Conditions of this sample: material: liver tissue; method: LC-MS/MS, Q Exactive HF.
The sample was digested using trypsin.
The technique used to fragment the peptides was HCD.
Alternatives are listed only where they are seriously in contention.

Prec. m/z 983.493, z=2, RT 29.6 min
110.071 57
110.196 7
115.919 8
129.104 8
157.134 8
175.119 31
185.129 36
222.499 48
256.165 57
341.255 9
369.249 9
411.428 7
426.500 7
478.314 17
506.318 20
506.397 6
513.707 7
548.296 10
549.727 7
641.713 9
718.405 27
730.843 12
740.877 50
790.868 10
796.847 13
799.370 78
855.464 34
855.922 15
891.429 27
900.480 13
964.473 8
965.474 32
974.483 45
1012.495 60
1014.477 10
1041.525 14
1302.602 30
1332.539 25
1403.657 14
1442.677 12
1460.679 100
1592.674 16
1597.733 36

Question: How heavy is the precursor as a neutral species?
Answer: From (m/z − 1.00728) × 2 we get 1964.971 Da.

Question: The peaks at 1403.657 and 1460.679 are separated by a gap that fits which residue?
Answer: The gap comes to 57.022. The residue that fits is glycine (G), residue mass 57.021.

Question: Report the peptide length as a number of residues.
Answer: It contains 19 residues.

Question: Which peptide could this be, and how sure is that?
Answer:
1. ALALHGTC(cam)TGEHGIGMGKR 99%

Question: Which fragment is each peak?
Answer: 175.119 = y1, 548.296 = y5, 718.405 = y7, 855.464 = y8, 1041.525 = y10, 1302.602 = y12, 1403.657 = y13, 1460.679 = y14, 730.843 = y14^2, 1597.733 = y15, 799.370 = y15^2, 855.922 = y16^2, 891.429 = y17^2, 185.129 = b2, 256.165 = b3, 369.249 = b4, 1442.677 = y14-H2O, 790.868 = y15-NH3^2, 964.473 = b10-H2O, 157.134 = a2, 341.255 = a4, 974.483 = prec-H2O^2, 110.071 = imm. H

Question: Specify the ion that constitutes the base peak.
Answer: mz=1460.679; ion=y14; description=the last 14 residues (GTCTGEHGIGMGKR), charge 1+

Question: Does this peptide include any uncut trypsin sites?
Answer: 1, on the C-terminal side of K18.

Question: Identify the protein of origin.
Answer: Probable D-lactate dehydrogenase, mitochondrial (LDHD, Q86WU2), residues 455 to 473.